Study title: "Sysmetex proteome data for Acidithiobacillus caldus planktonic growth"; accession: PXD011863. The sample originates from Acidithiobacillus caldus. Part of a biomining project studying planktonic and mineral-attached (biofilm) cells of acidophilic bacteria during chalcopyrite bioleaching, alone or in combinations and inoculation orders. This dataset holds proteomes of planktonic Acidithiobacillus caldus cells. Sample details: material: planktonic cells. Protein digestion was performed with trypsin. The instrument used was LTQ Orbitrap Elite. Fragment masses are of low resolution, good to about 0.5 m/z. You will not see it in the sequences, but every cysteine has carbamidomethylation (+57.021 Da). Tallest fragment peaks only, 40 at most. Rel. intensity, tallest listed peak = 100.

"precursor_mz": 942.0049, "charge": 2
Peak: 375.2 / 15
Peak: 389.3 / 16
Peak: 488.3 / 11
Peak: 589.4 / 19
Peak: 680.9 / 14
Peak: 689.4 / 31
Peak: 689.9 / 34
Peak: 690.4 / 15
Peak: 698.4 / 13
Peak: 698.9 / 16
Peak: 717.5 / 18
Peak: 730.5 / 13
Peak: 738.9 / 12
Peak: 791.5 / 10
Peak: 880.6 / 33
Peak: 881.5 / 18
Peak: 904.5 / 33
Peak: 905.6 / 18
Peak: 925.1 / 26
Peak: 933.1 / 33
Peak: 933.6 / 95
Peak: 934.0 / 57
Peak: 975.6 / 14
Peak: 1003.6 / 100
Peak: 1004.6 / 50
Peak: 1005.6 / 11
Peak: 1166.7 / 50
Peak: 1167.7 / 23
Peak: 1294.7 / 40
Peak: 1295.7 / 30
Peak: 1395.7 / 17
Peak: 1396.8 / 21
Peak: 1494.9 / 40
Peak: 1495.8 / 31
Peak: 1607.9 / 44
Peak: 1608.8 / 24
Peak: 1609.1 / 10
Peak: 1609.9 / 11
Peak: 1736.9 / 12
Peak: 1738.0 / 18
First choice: RNNFTTGLVYQTVIEK
Estimated confidence: 99%
Mods: none
Error: +0.2 ppm
Backbone bonds with an ion: 9 of 15
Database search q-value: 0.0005
Precursor neutral mass: 1881.995 Da
Explained peaks: 389.3 -> y3 | 488.3 -> y4 | 589.4 -> y5 | 717.5 -> y6 | 880.6 -> y7 | 791.5 -> b7 | 904.5 -> b8 | 1003.6 -> b9 | 1166.7 -> b10 | 1294.7 -> b11 | 1395.7 -> b12 | 698.4 -> b12^2 | 1494.9 -> b13 | 1607.9 -> b14 | 1736.9 -> b15 | 933.1 -> parent-H2O^2 | 881.5 -> y7 iso1 | 905.6 -> b8 iso1 | 1004.6 -> b9 iso1 | 1167.7 -> b10 iso1 | 1295.7 -> b11 iso1 | 1495.8 -> b13 iso1 | 1608.8 -> b14 iso1